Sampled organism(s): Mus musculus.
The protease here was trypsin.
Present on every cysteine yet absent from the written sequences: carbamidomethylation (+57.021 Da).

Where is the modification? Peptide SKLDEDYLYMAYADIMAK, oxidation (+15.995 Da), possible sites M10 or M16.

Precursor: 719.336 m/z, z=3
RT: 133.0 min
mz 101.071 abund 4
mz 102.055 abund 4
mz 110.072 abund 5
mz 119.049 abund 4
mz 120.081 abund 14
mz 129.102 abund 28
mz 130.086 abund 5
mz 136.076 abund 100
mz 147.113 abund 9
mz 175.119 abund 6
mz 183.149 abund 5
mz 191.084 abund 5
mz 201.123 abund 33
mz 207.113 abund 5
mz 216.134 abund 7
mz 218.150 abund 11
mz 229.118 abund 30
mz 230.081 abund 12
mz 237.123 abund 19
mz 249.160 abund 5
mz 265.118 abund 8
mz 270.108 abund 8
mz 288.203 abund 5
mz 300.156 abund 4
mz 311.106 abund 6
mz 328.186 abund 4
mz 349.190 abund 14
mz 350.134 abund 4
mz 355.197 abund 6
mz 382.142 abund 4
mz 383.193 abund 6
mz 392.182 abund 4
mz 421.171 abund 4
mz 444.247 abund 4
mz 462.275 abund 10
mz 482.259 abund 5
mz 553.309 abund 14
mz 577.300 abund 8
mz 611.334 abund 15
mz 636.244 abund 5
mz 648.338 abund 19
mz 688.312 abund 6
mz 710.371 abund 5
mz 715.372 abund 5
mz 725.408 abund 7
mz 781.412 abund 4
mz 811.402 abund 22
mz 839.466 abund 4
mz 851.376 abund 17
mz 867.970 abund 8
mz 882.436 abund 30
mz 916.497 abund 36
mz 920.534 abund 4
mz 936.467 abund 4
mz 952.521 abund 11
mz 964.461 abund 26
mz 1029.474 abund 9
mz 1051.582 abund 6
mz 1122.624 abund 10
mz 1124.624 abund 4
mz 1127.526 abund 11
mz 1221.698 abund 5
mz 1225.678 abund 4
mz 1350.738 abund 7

y6+ at 648.338, y7+ at 811.402 and y8+ at 882.436 can be explained by M10 but not by M16. M10 carries the modification: SKLDEDYLYM(+15.99)AYADIMAK.

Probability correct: 99%
Peak identities:
102.055: imm. E
129.102: y1-H2O+
130.086: y1-NH3+
136.076: imm. Y
147.113: y1+
201.123: y2-NH3+
216.134: b2+
218.150: y2+
229.118: internal-LD
300.156: internal-ADI
311.106: internal-YM(+15.99)
349.190: y3+
350.134: internal-YAD
382.142: internal-YM(+15.99)A
392.182: internal-DYL
421.171: internal-AYAD
444.247: b4+
462.275: y4+
577.300: y5+
648.338: y6+
688.312: b6+
811.402: y7+
851.376: b7+
882.436: y8+
936.467: a8+
964.461: b8+
1029.474: y9+
1127.526: b9+